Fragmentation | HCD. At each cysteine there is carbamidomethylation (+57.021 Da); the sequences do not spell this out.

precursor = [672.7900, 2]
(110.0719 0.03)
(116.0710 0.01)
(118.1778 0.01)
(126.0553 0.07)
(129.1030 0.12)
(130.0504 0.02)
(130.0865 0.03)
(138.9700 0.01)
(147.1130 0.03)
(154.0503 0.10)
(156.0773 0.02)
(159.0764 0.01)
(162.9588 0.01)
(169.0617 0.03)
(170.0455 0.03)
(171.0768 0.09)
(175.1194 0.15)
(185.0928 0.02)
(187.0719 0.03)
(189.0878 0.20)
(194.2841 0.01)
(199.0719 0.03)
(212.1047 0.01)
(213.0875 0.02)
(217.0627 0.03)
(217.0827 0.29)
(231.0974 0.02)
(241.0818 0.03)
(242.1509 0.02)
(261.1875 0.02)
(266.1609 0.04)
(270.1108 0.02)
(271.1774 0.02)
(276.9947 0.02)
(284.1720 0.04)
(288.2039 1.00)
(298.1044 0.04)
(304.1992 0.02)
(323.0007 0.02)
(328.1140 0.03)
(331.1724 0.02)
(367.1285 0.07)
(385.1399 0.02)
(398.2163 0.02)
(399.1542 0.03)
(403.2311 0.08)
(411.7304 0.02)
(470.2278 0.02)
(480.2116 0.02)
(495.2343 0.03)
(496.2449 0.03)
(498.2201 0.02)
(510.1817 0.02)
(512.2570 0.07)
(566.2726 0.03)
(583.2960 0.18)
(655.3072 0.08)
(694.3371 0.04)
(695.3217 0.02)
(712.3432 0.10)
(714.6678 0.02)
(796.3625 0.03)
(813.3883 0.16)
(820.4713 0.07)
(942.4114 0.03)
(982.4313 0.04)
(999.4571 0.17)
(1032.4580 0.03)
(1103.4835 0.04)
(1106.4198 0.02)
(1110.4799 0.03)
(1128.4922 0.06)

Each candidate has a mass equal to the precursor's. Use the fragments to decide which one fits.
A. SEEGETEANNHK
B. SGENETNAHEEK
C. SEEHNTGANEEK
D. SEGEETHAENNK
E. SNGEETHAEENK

A, SEEGETEANNHK.

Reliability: confident, 99%
What each peak is: imm. H (110.0719); y1-H2O (129.1030); y1-NH3 (130.0865); y1 (147.1130); a2 (189.0878); b2-H2O (199.0719); b2 (217.0827); y2-H2O (266.1609); y2 (284.1720); b3-H2O (328.1140); b4-H2O (385.1399); y3 (398.2163); y4-NH3 (495.2343); y4 (512.2570); y5-NH3 (566.2726); y5 (583.2960); y6-H2O (694.3371); y6-NH3 (695.3217); y6 (712.3432); y7-NH3 (796.3625); y7 (813.3883); y9-NH3 (982.4313); y9 (999.4571); y10-H2O (1110.4799); y10 (1128.4922)